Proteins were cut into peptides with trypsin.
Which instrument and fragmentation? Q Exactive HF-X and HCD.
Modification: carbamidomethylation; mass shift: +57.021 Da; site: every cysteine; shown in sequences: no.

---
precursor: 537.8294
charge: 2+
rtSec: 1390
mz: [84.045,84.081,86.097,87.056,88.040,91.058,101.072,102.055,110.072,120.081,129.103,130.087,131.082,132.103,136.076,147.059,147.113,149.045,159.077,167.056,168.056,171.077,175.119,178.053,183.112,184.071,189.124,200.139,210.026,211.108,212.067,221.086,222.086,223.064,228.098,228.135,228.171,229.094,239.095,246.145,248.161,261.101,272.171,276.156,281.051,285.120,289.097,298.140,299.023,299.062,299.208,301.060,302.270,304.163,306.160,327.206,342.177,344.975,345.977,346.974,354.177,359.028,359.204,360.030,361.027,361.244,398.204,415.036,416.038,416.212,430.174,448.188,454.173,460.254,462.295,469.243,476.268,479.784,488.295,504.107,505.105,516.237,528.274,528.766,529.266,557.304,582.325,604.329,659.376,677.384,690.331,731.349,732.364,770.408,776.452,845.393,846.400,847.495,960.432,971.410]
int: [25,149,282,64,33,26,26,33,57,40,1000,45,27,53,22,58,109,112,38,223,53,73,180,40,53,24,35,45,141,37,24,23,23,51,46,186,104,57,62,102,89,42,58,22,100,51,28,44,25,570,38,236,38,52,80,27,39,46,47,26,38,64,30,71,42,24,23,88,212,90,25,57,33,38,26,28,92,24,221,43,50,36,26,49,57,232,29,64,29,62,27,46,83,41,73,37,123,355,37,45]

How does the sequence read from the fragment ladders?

Precursor m/z 537.8294, charge 2+, neutral mass 1073.644 Da.

y ladder from the C-terminus, baseline water + proton = 19.018:
y1 147.113: +128.095 = K
y2 248.161: +101.048 = T
y3 361.244: +113.083 = L/I
y4 462.295: +101.051 = T
y6 677.384: +215.089 = a gap consistent with N + T, or Q + S
y7 776.452: +99.068 = V
y8 847.495: +71.043 = A
Taking the last y ion from MH+ leaves 227.16 = a gap consistent with A + R, or K + V

Stepping through the b ions from the N-terminus, beginning from a proton (1.007):
b2 228.171: +227.164 = a gap consistent with K + V
b3 299.208: +71.037 = A

Sequence with mass gaps: [227.164 Da]AV[215.089 Da]TLTK. L stands for leucine or isoleucine, which have the same mass.

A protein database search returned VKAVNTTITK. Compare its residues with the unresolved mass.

227.164: VK, 227.163 by calculation
215.089: NT, 215.091 by calculation
Calculated mass 1073.644 Da; observed 1073.644 Da.

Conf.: 0.99
Identified fragments:
129.103	y1-H2O
847.495	y8
86.097	Imm-L/I
488.295	y9 2+
84.081	Imm-K-NH3
147.113	y1
228.171	b2
248.161	y2
776.452	y7
87.056	Imm-N
677.384	y6
130.087	y1-NH3
299.208	b3
659.376	y6-H2O
462.295	y4
361.244	y3
479.784	y9-NH3 2+